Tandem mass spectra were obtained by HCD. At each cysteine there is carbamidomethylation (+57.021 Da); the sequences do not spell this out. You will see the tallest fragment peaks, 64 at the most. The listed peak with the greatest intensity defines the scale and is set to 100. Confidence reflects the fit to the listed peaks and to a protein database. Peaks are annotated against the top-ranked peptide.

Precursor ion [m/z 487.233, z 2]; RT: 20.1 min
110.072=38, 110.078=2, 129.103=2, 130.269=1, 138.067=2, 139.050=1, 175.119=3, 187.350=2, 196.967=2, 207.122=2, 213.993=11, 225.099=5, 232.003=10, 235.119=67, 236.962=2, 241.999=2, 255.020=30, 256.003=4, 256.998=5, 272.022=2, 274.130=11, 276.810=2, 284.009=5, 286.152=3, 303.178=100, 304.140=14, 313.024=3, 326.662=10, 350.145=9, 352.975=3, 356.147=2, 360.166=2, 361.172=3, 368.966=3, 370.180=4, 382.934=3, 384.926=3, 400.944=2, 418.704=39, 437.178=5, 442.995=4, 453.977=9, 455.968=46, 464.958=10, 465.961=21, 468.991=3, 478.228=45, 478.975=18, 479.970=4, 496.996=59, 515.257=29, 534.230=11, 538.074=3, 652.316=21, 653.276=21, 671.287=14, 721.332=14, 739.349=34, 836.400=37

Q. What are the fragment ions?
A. y1+ = 175.119; y2+ = 303.178; y4+ = 515.257; y5+ = 652.316; y5++ = 326.662; y6+ = 739.349; y6++ = 370.180; y7+ = 836.400; y7++ = 418.704; b2+ = 235.119; b6+ = 671.287; y2-NH3+ = 286.152; y6-H2O+ = 721.332; y6-H2O++ = 361.172; b3-H2O+ = 304.140; b6-H2O+ = 653.276; a2+ = 207.122; p-H2O++ = 478.228; internal SH = 225.099; internal HPD = 350.145; internal SHPD = 437.178; internal PSHPD = 534.230; imm(H) = 110.072

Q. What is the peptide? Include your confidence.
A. HPSHPDQR (confidence 99%)

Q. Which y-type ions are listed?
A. y1, y2, y4, y5, y6 and y7.

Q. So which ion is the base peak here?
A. mz=303.178; ion=y2+; description=the last 2 residues (QR), charge 1+

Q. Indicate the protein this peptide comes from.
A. Protein phosphatase 1 regulatory subunit 15A (PPP1R15A, O75807), residues 469 to 476.